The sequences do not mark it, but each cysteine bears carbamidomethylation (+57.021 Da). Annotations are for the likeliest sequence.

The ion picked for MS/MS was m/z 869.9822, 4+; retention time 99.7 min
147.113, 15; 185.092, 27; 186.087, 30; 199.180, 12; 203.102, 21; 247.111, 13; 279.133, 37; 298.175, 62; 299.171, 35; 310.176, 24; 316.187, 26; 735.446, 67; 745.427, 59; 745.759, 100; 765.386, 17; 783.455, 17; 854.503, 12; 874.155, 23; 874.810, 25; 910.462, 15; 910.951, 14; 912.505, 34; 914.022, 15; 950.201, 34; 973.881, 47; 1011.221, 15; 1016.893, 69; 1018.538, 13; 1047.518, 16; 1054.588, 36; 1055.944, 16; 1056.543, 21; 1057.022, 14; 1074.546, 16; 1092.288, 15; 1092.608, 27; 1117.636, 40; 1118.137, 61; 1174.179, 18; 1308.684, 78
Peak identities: [(147.11, "y1 +K"), (310.18, "y2 +Y"), (735.45, "y12++"), (1117.64, "y19++"), (745.43, "y19+++"), (1174.18, "y20++ +L"), (874.16, "y22+++ +CI"), (912.51, "y23+++ +D"), (950.20, "y24+++ +L"), (973.88, "y25+++ +A"), (1016.89, "y26+++ +E"), (1054.59, "y27+++ +L"), (1092.29, "y28+++ +L"), (203.10, "b2 +TT"), (316.19, "b3 +L"), (185.09, "b2-H2O"), (298.18, "b3-H2O"), (745.76, "y19+++ M+1"), (1118.14, "y19++ M+1")]
Peptide call: TTLLEALDCILPPTRPTDKPLRLPLQDVYK
Conf.: 0.90
Next best: none
Mass error: -3.3 ppm
Intensity explained: 63%
Backbone bonds with an ion: 12 of 29
Observed mass: 3475.900 Da

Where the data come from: Material from Homo sapiens was analysed. The sample: strain: NB4; material: cells; medium: RPMI-1640; method: label-free nanoLC-MS/MS, Q Exactive, Top10 HCD. Fragmentation was done with HCD.